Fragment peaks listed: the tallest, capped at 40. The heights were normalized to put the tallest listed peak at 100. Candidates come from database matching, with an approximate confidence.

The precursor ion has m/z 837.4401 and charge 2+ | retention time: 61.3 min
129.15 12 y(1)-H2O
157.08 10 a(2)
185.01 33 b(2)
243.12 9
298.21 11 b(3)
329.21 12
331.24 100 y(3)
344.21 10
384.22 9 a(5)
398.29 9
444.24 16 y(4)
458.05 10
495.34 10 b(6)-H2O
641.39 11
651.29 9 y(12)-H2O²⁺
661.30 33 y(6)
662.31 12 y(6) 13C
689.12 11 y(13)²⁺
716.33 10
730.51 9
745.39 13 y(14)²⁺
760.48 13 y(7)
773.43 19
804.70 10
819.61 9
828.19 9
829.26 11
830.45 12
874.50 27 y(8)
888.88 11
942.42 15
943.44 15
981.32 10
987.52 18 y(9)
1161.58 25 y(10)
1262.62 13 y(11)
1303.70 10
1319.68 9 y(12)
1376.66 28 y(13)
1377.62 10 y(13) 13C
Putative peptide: LALGGTC(+71.04)LNVGC(+57.02)IPSK
Probability: 90%
PTMs: propionamide on C7 and carbamidomethylation on C12; Chemical formula: C71H124N20O22S2; Theoretical neutral mass: 1672.8640 Da; Cleavages seen: 11 of 15; Order not shown by the fragments: L1-A2, G11-C12, P14-K16

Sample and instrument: The digest was prepared with trypsin. How were the spectra acquired? On Orbitrap Fusion, using HCD. Fragment m/z values are accurate only to about 0.5.